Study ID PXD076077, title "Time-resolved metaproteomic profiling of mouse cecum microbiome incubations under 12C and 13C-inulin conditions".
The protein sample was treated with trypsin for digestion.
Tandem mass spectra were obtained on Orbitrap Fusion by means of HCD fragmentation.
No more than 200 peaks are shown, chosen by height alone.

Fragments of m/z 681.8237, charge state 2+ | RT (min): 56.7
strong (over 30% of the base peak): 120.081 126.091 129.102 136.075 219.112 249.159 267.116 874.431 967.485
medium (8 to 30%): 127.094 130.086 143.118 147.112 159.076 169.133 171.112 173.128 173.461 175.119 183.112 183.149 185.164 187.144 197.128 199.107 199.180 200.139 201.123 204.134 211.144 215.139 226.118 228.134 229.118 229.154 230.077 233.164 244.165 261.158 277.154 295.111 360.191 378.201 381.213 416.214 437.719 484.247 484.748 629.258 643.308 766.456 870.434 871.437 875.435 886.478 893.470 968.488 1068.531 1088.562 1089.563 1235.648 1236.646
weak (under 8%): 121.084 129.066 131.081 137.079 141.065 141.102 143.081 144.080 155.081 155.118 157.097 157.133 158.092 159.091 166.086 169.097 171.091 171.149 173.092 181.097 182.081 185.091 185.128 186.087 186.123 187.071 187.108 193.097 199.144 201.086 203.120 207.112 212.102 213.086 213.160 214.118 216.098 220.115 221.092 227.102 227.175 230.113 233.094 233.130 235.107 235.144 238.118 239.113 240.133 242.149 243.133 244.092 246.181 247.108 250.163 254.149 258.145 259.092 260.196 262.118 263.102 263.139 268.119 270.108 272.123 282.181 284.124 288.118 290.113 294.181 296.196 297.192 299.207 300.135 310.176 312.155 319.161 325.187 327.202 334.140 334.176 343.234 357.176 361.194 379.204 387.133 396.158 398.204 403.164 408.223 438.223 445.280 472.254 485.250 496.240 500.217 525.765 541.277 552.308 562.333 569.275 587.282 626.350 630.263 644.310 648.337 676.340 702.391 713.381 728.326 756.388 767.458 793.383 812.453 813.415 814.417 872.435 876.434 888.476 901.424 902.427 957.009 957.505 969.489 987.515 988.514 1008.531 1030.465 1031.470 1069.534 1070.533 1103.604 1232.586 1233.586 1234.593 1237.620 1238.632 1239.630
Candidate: YMTPGGIFDAYK
Probability: 99%
Other possibilities: none
PTMs: none | Formula: C64H91N13O18S | Calculated mass: 1361.6326 Da | Explained intensity: 31% | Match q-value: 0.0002 | Precursor neutral mass: 1361.633 Da | Stretches of unproven order: Y1-M2
Labelled peaks:
136.075 → immonium Y
267.116 → a2
120.081 → immonium F
967.485 → y9
129.102 → y1-H2O
147.112 → y1
295.111 → b2
870.434 → y8
484.247 → y9++
968.488 → y9 isotope
228.134 → GGI internal
130.086 → y1-NH3
1068.531 → y10
871.437 → y8 isotope
643.308 → y5
484.748 → y9++ isotope
381.213 → y3
325.187 → PGGI internal
137.079 → immonium Y isotope
587.282 → PGGIFD internal
1069.534 → y10 isotope
396.158 → b3
268.119 → a2 isotope
310.176 → y2
969.489 → y9 2nd isotope
212.102 → PGG internal
496.240 → y4
813.415 → y7
1070.533 → y10 2nd isotope
334.140 → FDA internal
121.084 → immonium F isotope
485.250 → y9++ 2nd isotope
644.310 → y5 isotope
814.417 → y7 isotope
756.388 → y6
872.435 → y8 2nd isotope
472.254 → PGGIF internal
525.765 → y10-H2O++
398.204 → y7-H2O++